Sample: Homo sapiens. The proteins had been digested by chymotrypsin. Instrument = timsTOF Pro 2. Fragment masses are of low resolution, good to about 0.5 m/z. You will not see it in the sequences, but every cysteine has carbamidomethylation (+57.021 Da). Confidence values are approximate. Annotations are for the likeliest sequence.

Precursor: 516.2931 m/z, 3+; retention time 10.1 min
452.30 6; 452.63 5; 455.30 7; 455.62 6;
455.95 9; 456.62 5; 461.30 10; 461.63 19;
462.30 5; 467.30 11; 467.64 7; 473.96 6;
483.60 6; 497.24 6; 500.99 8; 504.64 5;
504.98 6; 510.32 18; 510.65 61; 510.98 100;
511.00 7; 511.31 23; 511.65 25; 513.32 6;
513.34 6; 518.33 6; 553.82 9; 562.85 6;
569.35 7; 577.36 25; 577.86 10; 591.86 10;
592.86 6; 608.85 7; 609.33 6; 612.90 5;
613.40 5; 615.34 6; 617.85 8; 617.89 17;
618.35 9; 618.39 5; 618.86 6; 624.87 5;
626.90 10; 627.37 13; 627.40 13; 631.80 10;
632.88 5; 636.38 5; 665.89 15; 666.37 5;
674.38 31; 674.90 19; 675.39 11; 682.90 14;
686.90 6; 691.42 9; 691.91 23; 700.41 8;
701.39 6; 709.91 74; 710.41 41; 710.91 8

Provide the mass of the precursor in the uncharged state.
In daltons, 1545.857, from (m/z − 1.00728) × 3.

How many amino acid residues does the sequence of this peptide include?
It contains 13 residues.

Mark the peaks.
mz,ion
709.91,y12^2
510.65,p-18^3
674.38,y11^2
577.36,b10^2
626.90,b11^2
553.82,y9^2
691.42,b12^2
617.85,y10^2 or b11-18^2

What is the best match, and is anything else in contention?
KAIQNKDRAKVEF
How sure: 99%

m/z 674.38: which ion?
The peak at m/z 674.38 belongs to y11^2, i.e. the last 11 residues (IQNKDRAKVEF), charge 2+.